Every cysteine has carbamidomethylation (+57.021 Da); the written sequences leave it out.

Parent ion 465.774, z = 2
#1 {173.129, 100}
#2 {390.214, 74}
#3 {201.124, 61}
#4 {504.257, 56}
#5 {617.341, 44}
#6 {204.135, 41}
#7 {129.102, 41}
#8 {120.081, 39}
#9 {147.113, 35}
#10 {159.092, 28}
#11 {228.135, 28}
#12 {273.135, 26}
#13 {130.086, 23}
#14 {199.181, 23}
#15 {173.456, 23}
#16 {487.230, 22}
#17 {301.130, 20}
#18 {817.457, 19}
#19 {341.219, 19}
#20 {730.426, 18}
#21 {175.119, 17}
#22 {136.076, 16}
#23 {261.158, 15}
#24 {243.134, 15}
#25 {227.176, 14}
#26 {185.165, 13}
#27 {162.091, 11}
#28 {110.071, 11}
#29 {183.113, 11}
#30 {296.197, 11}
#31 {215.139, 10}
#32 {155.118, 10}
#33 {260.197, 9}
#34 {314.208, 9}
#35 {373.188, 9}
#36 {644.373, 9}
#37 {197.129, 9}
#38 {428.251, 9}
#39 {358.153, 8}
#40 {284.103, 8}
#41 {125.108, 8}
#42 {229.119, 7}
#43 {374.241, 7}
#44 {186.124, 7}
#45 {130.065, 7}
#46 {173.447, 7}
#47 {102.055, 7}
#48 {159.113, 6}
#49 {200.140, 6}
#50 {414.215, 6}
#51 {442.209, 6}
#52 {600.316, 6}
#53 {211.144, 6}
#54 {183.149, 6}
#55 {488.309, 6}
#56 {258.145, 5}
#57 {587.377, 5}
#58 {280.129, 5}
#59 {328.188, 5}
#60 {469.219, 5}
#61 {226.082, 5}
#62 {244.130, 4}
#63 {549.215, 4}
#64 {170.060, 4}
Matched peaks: 147.11 = y1+ +K, 204.14 = y2+ +G, 390.21 = y3+ +W, 504.26 = y4+ +N, 617.34 = y5+ +I, 730.43 = y6+ +I, 817.46 = y7+ +S, 201.12 = b2+ +LS, 314.21 = b3+ +I, 129.10 = y1-H2O+, 130.09 = y1-NH3+, 186.12 = y2-H2O+, 373.19 = y3-NH3+, 487.23 = y4-NH3+, 600.32 = y5-NH3+, 183.11 = b2-H2O+, 296.20 = b3-H2O+, 173.13 = a2+, 199.18 = internal II-CO, 200.14 = internal IN-CO, 227.18 = internal II, 228.14 = internal IN, 273.14 = internal NW-CO, 301.13 = internal NW, 341.22 = internal IIN, 358.15 = internal NWG, 414.22 = internal INW, 428.25 = internal SIIN, 159.09 = immonium W
Putative peptide: LSIINWGK (99%)
Molecular formula: C44H71N11O11
Calculated monoisotopic mass: 929.5335 Da
Share of listed intensity explained: 70%
Bond coverage: 7 of 7
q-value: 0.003
Organism: Fusobacterium nucleatum
Cleavage: one end was not made by the enzyme

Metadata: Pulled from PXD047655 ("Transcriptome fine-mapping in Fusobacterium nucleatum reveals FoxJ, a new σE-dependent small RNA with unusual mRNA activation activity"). Sample from Fusobacterium nucleatum subsp. nucleatum ATCC 23726. Sample conditions: strain: ATCC 23726; material: cells; genome: NZ_CP028109.1. The protease here was trypsin. Measured on Orbitrap Fusion (HCD).